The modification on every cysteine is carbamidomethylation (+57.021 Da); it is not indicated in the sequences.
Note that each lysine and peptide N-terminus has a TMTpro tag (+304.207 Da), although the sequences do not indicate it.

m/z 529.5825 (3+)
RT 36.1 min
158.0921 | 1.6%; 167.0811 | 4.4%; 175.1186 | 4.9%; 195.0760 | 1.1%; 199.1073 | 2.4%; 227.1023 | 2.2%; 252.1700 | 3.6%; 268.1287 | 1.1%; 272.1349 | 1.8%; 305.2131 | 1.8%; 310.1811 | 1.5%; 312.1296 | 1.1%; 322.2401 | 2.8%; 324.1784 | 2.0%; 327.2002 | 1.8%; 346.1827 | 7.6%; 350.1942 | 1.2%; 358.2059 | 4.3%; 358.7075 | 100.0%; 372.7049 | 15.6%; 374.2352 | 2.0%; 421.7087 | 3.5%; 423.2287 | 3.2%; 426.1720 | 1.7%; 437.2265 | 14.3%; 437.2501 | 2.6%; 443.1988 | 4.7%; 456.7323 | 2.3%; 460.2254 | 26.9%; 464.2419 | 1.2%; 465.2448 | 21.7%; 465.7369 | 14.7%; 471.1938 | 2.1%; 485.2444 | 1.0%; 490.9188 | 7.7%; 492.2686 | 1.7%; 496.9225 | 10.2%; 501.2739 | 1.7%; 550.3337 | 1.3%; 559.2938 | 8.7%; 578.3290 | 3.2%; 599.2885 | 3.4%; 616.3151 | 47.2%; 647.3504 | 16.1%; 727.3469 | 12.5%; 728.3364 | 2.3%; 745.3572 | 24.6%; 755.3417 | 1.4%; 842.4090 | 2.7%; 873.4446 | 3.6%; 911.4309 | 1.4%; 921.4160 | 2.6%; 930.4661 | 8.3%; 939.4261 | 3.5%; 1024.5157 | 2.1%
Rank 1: CIS[Phospho]PEGVNGNR (confidence 0.99)
Modified residues: phosphorylation on S3
Chemical formula: C55[13C]7H105N18[15N]2O24PS
Theoretical neutral mass: 1585.7244 Da
Mass error: +0.8 ppm
Matched intensity: 53%
Cleavages seen: 9 of 10
Protein's organism: Homo sapiens
Measured neutral mass: 1585.726 Da
Peak assignments:
158.0921 | 1.6% = y1-NH3; 167.0811 | 4.4% = unknown; 175.1186 | 4.9% = y1; 195.0760 | 1.1% = unknown; 199.1073 | 2.4% = int(PE-CO); 227.1023 | 2.2% = int(PE); 252.1700 | 3.6% = unknown; 268.1287 | 1.1% = unknown; 272.1349 | 1.8% = y2-NH3; 305.2131 | 1.8% = tag ion; 310.1811 | 1.5% = unknown; 312.1296 | 1.1% = unknown; 322.2401 | 2.8% = unknown; 324.1784 | 2.0% = unknown; 327.2002 | 1.8% = unknown; 346.1827 | 7.6% = y3; 350.1942 | 1.2% = unknown; 358.2059 | 4.3% = unknown; 358.7075 | 100.0% = unknown; 372.7049 | 15.6% = unknown; 374.2352 | 2.0% = unknown; 421.7087 | 3.5% = y8²⁺; 423.2287 | 3.2% = unknown; 426.1720 | 1.7% = unknown; 437.2265 | 14.3% = unknown; 437.2501 | 2.6% = a1; 443.1988 | 4.7% = y4-NH3; 456.7323 | 2.3% = unknown; 460.2254 | 26.9% = y4; 464.2419 | 1.2% = unknown; 465.2448 | 21.7% = b1; 465.7369 | 14.7% = unknown; 471.1938 | 2.1% = unknown; 485.2444 | 1.0% = unknown; 490.9188 | 7.7% = unknown; 492.2686 | 1.7% = unknown; 496.9225 | 10.2% = precursor-H3PO4³⁺; 501.2739 | 1.7% = unknown; 550.3337 | 1.3% = a2; 559.2938 | 8.7% = y5; 578.3290 | 3.2% = b2; 599.2885 | 3.4% = y6-NH3; 616.3151 | 47.2% = y6; 647.3504 | 16.1% = b3-H3PO4; 727.3469 | 12.5% = y7-H2O; 728.3364 | 2.3% = y7-NH3; 745.3572 | 24.6% = y7; 755.3417 | 1.4% = unknown; 842.4090 | 2.7% = y8; 873.4446 | 3.6% = b5-H3PO4; 911.4309 | 1.4% = y9-H3PO4; 921.4160 | 2.6% = unknown; 930.4661 | 8.3% = b6-H3PO4; 939.4261 | 3.5% = unknown; 1024.5157 | 2.1% = y10-H3PO4

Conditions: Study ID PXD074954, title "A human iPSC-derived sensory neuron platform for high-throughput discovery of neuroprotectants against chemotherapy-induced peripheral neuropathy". The sample material stems from Homo sapiens. Sample conditions: run type: fraction series; extract: Fe-NTA phosphopeptide enrichment; fraction: 8. The digesting enzyme was trypsin. Acquired on Orbitrap Ascend with HCD.